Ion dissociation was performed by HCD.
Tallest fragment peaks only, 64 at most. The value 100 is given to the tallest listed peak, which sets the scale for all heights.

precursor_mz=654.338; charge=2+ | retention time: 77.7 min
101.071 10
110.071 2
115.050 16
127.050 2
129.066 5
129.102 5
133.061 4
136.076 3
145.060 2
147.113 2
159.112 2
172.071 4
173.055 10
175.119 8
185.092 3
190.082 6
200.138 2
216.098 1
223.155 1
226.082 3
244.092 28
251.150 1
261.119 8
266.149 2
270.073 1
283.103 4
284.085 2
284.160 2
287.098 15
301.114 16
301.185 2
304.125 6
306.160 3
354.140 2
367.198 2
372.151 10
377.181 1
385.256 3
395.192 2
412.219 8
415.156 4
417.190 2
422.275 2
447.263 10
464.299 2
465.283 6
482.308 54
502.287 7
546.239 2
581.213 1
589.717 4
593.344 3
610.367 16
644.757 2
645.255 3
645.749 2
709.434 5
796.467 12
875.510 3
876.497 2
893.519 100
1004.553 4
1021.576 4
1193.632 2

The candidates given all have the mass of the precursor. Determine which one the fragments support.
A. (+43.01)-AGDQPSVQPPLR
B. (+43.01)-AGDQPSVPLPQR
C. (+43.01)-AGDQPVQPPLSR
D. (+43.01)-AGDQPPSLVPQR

A

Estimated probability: 99%
Peak labels: 893.52 y8 | 482.31 y4 | 244.09 int DQ | 115.05 b1 | 610.37 y5 | 301.11 int GDQ | 287.10 b3 | 796.47 y7 | 101.07 imm Q | 447.26 y8 2+ | 173.06 int GD | 412.22 int QPSV | 175.12 y1 | 502.29 y9-H2O 2+ | 465.28 y4-NH3 | 709.43 y6 | 172.07 b2 | 1021.58 y9 | 1004.55 y9-NH3 | 415.16 b4 | 185.09 int PS | 385.26 y3 | 875.51 y8-H2O | 593.34 y5-NH3 | 876.50 y8-NH3 | 266.15 int PSV-H2O | 284.16 int PSV | 145.06 int GD-CO | 1193.63 y11 | 464.30 y4-H2O | 216.10 int DQ-CO